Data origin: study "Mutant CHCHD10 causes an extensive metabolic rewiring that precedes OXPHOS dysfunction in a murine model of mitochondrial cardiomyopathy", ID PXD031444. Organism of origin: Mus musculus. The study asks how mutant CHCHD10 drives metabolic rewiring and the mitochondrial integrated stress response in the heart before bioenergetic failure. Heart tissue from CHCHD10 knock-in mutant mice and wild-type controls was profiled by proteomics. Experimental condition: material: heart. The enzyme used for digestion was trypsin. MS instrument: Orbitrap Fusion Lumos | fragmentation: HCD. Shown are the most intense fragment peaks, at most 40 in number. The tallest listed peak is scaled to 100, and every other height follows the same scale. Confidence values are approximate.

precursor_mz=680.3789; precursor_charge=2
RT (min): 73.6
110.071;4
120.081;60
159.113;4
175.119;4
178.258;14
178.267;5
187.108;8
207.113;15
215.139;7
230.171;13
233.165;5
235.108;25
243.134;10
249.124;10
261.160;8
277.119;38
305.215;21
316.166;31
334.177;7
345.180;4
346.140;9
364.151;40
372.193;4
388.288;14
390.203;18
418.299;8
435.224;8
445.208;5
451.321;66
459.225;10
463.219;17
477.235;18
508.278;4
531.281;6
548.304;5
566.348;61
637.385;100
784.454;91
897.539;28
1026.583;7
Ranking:
1. VSFELFADK[TMTpro] 99%
PTMs: a TMTpro tag on K9; Molecular formula: C58[13C]7H99N11[15N]2O18; Calculated mass: 1358.7407 Da; Error: +1.9 ppm; Backbone bonds with an ion: 7 of 8; Protein: Peptidyl-prolyl cis-trans isomerase A (Ppia, P17742); Location: 20-28; Taxon: Mus musculus
Peak annotations: 120.08 [imm(F)]; 159.11 [a2]; 187.11 [b2]; 207.11 [int SF-CO]; 215.14 [int EL-CO]; 233.17 [int LF-CO]; 235.11 [int SF]; 243.13 [int EL]; 249.12 [int FE-CO]; 261.16 [int LF]; 277.12 [int FE]; 305.22 [tag ion]; 316.17 [b3-H2O]; 334.18 [b3]; 346.14 [int SFE-H2O]; 364.15 [int SFE]; 372.19 [int FEL-H2O]; 390.20 [int FEL]; 435.22 [a4]; 445.21 [b4-H2O]; 451.32 [y1]; 463.22 [b4]; 477.24 [int SFEL]; 566.35 [y2]; 637.39 [y3]; 784.45 [y4]; 897.54 [y5]; 1026.58 [y6]